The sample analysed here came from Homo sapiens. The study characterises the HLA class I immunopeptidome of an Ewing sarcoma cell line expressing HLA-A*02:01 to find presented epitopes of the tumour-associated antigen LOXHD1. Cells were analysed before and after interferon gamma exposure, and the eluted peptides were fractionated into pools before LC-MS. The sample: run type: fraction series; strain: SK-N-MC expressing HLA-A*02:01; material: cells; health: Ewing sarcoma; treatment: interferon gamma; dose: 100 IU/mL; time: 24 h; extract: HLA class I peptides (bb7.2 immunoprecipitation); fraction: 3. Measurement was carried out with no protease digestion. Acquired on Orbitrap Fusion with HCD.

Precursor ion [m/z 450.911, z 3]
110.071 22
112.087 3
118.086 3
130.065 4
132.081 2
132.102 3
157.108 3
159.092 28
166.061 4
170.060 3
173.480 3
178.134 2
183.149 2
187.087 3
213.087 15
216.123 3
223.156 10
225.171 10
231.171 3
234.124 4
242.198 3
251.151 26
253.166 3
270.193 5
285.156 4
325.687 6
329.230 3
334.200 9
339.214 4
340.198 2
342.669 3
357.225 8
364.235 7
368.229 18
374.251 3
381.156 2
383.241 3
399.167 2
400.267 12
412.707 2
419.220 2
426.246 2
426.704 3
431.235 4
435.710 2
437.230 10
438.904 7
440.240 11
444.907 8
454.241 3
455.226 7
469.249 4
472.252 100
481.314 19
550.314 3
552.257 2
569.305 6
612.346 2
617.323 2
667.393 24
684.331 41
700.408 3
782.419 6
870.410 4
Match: RLSDPDWIHLV, 0.99
Modified residues: none
Elemental formula: C62H95N17O17
Theoretical neutral mass: 1349.7092 Da
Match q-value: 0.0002
Protein: Sorting nexin-19 (SNX19, Q92543)
Position in protein: 253-263
Observed mass: 1349.711 Da
Interpreted peaks: Imm-H (110.071); Imm-R-NH3 (112.087); y1 (118.086); Imm-W (159.092); internal-DP (213.087); internal-IH-CO (223.156); y2 (231.171); a2 (242.198); internal-IH (251.151); b2-NH3 (253.166); b2 (270.193); b5++ (285.156); a3 (329.230); y5++ (334.200); b3-H2O (339.214); b3-NH3 (340.198); b6++ (342.669); b3 (357.225); internal-IHL (364.235); y3 (368.229); internal-PDW (399.167); b7-H2O++ (426.704); y7-H2O++ (431.235); b7++ (435.710); internal-WIH (437.230); y7++ (440.240); precursor-H2O+++ (444.907); b4-H2O (454.241); b4-NH3 (455.226); b4 (472.252); y4 (481.314); internal-WIHL (550.314); internal-DWIH (552.257); b5 (569.305); b10++ (617.323); y5 (667.393); b6 (684.331); y6 (782.419); b7 (870.410)